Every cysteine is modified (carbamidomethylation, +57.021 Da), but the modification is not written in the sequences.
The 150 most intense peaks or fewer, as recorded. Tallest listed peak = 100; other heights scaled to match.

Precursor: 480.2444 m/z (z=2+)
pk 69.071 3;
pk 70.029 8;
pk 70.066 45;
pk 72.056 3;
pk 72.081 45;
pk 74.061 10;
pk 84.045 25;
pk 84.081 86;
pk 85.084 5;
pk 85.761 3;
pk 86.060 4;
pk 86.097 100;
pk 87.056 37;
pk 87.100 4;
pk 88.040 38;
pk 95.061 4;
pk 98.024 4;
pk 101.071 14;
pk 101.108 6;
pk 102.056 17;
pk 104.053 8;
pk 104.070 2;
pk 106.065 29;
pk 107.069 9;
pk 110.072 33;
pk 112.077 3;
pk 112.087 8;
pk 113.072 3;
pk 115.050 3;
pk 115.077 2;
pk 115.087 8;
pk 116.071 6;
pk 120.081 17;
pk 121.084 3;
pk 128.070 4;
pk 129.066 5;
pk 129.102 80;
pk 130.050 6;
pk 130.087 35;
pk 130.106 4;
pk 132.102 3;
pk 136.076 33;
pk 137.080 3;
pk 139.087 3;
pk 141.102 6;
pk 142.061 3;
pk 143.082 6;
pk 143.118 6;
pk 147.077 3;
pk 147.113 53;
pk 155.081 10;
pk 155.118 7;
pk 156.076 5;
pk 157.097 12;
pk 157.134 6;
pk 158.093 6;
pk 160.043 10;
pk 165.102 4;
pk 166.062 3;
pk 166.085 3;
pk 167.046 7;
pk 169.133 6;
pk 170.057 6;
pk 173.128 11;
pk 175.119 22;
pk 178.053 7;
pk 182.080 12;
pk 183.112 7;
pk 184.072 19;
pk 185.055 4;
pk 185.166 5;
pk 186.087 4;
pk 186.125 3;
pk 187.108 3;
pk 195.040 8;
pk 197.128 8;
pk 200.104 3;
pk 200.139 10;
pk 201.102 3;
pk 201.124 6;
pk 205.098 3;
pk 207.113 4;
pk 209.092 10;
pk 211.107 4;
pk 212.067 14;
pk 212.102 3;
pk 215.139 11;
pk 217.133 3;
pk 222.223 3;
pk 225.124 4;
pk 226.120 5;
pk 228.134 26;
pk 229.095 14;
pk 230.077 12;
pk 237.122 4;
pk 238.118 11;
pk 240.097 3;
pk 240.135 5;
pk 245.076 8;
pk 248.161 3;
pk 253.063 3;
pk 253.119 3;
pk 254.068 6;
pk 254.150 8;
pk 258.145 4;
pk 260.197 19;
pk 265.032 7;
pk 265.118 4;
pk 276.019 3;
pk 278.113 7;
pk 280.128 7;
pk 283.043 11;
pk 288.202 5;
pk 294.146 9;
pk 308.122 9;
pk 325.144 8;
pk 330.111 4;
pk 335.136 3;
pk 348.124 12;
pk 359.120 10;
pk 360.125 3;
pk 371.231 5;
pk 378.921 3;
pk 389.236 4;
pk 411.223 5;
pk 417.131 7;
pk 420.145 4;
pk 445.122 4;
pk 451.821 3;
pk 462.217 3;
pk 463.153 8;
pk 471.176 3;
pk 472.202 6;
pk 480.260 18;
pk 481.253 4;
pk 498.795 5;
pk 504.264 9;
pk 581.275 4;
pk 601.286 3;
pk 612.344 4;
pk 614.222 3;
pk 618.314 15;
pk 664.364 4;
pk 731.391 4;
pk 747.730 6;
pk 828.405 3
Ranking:
  NNLNDEIK | about even, 50%
  NNINDEIK | about even, 50%
I/L variants: identical fragment masses.
Marked peaks (top candidate):
| m/z | ion |
|---|---|
| 147.113 | y1 |
| 260.197 | y2 |
| 389.236 | y3 |
| 504.264 | y4 |
| 618.314 | y5 |
| 731.391 | y6 |
| 229.095 | b2 |
| 129.102 | y1-18 |
| 130.087 | y1-17 |
| 371.231 | y3-18 |
| 601.286 | y5-17 |
| 828.405 | y7-17 |
| 212.067 | b2-17 |
| 87.056 | a1 |
| 201.102 | a2 |
| 359.120 | int(NDE) |
| 472.202 | int(LNDE) |
| 84.045 | immonium E-18 |
| 84.081 | immonium K-17 |
| 86.097 | immonium L/I |
| 88.040 | immonium D |
| 101.108 | immonium K |
| 102.056 | immonium E |
| 85.084 | immonium K-17 isotope |
| 87.100 | immonium L/I isotope |
| 130.106 | y1-18 isotope |
| 360.125 | int(NDE) isotope |

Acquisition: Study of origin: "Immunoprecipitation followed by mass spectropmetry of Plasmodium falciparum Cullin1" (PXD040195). The sample was sourced from Plasmodium falciparum 3D7. Experimental condition: material: parasite lysate (asexual erythrocytic stages); genotype: PfCullin-1 GFP knock-in; treatment: GFP-Trap immunoprecipitation; time: asynchronous culture; medium: RPMI 1640-albumax with human erythrocytes; extract: GFP-Trap eluate, in-gel tryptic digest. Enzyme used for proteolysis: trypsin. Instrument: Q Exactive HF; fragmentation: HCD.